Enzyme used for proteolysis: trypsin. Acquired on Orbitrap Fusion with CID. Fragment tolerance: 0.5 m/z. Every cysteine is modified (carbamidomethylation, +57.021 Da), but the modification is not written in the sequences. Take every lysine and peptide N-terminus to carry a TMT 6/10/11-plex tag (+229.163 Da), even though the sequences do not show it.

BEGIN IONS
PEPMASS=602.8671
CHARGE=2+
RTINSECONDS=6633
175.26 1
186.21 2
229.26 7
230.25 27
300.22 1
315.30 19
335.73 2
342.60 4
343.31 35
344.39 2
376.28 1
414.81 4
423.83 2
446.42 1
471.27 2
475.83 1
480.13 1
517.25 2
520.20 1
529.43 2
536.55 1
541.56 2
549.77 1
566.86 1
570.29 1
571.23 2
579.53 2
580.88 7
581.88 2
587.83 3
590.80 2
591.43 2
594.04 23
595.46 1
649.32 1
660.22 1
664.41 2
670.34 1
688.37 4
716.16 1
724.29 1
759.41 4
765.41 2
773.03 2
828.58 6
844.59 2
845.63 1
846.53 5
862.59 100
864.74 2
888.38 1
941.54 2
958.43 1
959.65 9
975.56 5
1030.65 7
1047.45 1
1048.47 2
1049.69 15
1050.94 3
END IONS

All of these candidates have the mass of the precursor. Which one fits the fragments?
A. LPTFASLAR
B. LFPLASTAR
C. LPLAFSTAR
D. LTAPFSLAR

Answer: A (LPTFASLAR).

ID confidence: near certain, 99%
Assigned peaks: 664.41 y6, 862.59 y8, 343.31 b1, 541.56 b3, 688.37 b4, 759.41 b5, 846.53 b6, 959.65 b7, 1030.65 b8, 229.26 y2-NH3, 844.59 y8-H2O, 828.58 b6-H2O, 315.30 a1, 594.04 parent-H2O++, 845.63 y8-H2O iso1